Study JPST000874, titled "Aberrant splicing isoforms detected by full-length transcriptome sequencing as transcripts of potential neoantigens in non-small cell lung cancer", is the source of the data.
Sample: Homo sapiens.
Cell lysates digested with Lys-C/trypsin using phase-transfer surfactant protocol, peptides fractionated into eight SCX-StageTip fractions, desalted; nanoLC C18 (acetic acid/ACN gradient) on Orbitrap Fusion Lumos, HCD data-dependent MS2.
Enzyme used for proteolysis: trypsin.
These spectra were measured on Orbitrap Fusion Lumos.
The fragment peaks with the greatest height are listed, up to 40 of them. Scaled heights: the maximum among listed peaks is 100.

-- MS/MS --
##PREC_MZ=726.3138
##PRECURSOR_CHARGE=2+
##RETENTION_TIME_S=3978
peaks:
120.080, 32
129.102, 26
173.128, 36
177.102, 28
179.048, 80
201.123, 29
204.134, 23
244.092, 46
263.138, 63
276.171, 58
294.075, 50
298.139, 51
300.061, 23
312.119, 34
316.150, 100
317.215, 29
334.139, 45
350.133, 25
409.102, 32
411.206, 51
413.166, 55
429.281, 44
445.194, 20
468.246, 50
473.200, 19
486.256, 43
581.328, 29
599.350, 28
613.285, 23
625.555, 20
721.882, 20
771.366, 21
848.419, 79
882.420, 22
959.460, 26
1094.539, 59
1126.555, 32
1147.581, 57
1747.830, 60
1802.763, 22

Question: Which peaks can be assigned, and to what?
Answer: y1 +C[+57.0215] 179.048 | y2 +D 294.075 | y3 +D 409.102 | b2 +TV 201.123 | b3 +D 316.150 | b5 +LG 486.256 | b3-H2O 298.139 | b5-H2O 468.246 | b6-H2O 581.328 | a2 173.128 | internal SDLE 445.194

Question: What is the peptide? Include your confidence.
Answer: TVDLGISDLEDDC[+57.0215]
Probability: 99%

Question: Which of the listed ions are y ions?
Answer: y1, y2 and y3.

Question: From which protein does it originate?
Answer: ATP-dependent RNA helicase DDX55 (DDX55, Q8NHQ9), residues 588 to 600.

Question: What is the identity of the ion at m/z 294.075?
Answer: At m/z 294.075: y2, corresponding to the last 2 residues (DC), charge 1+.